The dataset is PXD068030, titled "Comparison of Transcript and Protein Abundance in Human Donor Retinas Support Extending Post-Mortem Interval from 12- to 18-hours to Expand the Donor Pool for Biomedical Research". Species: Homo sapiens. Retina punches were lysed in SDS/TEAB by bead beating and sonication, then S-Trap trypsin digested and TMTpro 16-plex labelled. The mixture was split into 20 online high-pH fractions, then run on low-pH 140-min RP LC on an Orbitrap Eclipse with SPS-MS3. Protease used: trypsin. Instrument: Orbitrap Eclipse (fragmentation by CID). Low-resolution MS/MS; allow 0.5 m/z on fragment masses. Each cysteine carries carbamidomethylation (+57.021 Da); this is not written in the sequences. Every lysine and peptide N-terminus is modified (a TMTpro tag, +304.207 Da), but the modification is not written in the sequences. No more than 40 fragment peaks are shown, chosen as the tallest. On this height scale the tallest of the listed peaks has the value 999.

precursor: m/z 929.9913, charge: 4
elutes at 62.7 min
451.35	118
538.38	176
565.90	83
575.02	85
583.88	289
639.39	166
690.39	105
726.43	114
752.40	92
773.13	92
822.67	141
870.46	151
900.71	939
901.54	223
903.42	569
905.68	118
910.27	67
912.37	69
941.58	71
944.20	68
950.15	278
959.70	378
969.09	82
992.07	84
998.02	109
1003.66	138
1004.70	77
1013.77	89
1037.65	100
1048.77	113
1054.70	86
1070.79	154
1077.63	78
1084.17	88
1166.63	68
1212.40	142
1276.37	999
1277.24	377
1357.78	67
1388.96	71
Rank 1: IQVMVQPSEDIVRPENGPEQPQAGSSTSK (fairly high, 90%)
Theoretical neutral mass: 3715.9336 Da
Mass error: +0.7 ppm
Backbone bonds with an ion: 14 of 28
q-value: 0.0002
Neutral mass: 3715.936 Da
Peak identities: y1 = 451.35, y2 = 538.38, y3 = 639.39, y4 = 726.43, y6 = 870.46, y7 = 941.58, y9 = 1166.63, y9^2+ = 583.88, y16^2+ = 959.70, y17^2+ = 1037.65, y23^2+ = 1357.78, y23^3+ = 905.68, b6 = 1003.66, b11^2+ = 773.13, b12^2+ = 822.67, b13^2+ = 900.71, b15^2+ = 1013.77, b16^2+ = 1070.79, b19^2+ = 1212.40, b20^2+ = 1276.37, b22^2+ = 1388.96